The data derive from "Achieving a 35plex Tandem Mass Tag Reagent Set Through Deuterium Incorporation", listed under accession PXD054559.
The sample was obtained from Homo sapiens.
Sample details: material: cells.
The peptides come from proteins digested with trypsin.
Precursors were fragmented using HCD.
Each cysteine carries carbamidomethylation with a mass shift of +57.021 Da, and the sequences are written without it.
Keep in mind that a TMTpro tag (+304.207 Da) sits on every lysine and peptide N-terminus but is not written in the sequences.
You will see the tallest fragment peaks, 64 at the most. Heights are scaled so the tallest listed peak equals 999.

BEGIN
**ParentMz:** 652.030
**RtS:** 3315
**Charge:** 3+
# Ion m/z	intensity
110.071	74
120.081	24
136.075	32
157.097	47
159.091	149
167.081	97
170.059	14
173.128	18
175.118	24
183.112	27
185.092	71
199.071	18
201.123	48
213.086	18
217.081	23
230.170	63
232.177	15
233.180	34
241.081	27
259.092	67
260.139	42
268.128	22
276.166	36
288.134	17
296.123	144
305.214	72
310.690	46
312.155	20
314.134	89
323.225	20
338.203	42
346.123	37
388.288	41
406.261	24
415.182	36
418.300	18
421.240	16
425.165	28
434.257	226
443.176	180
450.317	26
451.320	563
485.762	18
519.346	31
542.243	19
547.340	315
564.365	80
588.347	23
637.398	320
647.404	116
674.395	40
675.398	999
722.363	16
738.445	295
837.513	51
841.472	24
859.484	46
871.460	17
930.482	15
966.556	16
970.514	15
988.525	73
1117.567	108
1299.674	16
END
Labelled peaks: int(PS-CO) 157.097; imm. W 159.091; int(PS-H2O) 167.081; int(VT-CO) 173.128; int(VT-H2O) 183.112; int(PS) 185.092; int(SE-H2O) 199.071; int(VT) 201.123; int(SE) 217.081; int(EE-H2O) 241.081; int(EE) 259.092; int(TW-CO) 260.139; int(TW) 288.134; int(PSE-H2O) 296.123; tag ion 305.214; y2-NH3 2+ 310.690; int(PSE) 314.134; int(SEE) 346.123; a1 406.261; b1 434.257; int(PSEE) 443.176; y1 451.320; a2 519.346; int(PSEEV) 542.243; b2 547.340; y2 637.398; a3 647.404; b3 675.398; y3 738.445; y4 837.513; b5-H2O 841.472; b5 859.484; y5 966.556; b6-H2O 970.514; b6 988.525; b7 1117.567; b9-H2O 1299.674
Call: ELQPSEEVTWK
ID confidence: near certain
Also possible: -
Formula: C76[13C]14H142N16[15N]4O27
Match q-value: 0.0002
Protein's organism: Homo sapiens
Precursor neutral mass: 1953.068 Da
Residues the ladder does not order: P4-S5